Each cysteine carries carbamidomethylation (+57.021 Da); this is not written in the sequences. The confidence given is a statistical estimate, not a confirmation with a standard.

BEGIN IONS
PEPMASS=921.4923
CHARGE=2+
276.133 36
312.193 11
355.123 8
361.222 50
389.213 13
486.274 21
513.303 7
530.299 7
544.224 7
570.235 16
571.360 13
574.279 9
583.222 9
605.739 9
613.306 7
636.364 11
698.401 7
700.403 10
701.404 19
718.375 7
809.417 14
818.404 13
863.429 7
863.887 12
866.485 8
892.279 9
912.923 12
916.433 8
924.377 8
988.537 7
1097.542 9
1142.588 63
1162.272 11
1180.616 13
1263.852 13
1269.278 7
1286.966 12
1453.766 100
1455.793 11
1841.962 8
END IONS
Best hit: FAGIPLTPQVEDWIQK, fairly high, 90%
Mods: none
Chemical formula: C87H132N20O24
Theoretical neutral mass: 1840.9723 Da
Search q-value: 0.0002
Protein: Carbohydrate sulfotransferase 3 (CHST3, Q7LGC8)
Residues: 388-403
Organism: Homo sapiens
Order not fixed by the main ion series: F1-G3, L6-T7, P8-V10, E11-K16
Peaks accounted for: 276.133 b3, 312.193 PLT internal, 361.222 a4, 389.213 b4, 486.274 b5, 613.306 y10-H2O++, 700.403 b7, 718.375 y12-H2O++, 818.404 y6, 1142.588 y9, 1453.766 y12

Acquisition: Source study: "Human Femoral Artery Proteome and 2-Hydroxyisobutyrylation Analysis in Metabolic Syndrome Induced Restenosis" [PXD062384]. The biological material was derived from Homo sapiens. The proteins were cleaved with trypsin. Mass spectrometer: timsTOF Pro. Fragments with a clear isotope pattern were recalculated as singly charged ions.